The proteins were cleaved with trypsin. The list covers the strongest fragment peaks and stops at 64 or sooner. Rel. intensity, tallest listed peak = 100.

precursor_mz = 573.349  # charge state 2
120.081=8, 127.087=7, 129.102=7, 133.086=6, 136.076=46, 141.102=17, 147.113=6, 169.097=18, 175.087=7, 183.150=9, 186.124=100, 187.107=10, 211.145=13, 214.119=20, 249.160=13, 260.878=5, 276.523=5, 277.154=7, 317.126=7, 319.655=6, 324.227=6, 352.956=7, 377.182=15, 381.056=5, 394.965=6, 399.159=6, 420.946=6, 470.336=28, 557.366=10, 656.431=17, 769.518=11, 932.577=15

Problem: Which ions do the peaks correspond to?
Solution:
129.102 → y1-H2O
136.076 → immonium Y
147.113 → y1
169.097 → int. VS-H2O
183.150 → int. PL-CO
186.124 → a2
187.107 → int. VS
211.145 → int. PL
214.119 → b2
249.160 → int. YI-CO
277.154 → int. YI
324.227 → int. PLI
377.182 → b3
470.336 → y4
557.366 → y5
656.431 → y6
769.518 → y7
932.577 → y8

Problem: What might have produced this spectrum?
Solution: NVYIVSPLIK (confidence 0.99)